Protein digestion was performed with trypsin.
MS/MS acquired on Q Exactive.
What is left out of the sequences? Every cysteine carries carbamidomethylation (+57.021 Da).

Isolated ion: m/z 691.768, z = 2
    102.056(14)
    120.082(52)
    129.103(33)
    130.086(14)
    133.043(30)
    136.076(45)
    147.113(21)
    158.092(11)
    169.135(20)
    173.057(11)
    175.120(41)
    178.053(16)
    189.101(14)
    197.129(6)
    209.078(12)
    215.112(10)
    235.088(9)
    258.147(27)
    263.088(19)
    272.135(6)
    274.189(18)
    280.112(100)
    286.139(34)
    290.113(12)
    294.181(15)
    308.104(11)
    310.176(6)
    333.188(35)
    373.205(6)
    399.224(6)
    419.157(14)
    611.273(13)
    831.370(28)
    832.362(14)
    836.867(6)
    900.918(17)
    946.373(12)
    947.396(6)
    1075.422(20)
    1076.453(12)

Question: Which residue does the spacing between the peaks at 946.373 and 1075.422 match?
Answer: Gap: 129.049 | Match: glutamate (E) | Residue mass: 129.043

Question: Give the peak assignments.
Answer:
- 102.056: Imm-E
- 120.082: Imm-F
- 133.043: a1
- 136.076: Imm-Y
- 158.092: y1-NH3
- 175.120: y1
- 280.112: a2
- 308.104: b2
- 333.188: y3
- 611.273: y5
- 831.370: y7
- 946.373: y8
- 1075.422: y9

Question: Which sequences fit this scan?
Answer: CFEDGYYDSAR (confident, 99%)

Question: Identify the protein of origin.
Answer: Clathrin heavy chain (Tb10.70.0830, Q38B01), residues 1221 to 1231.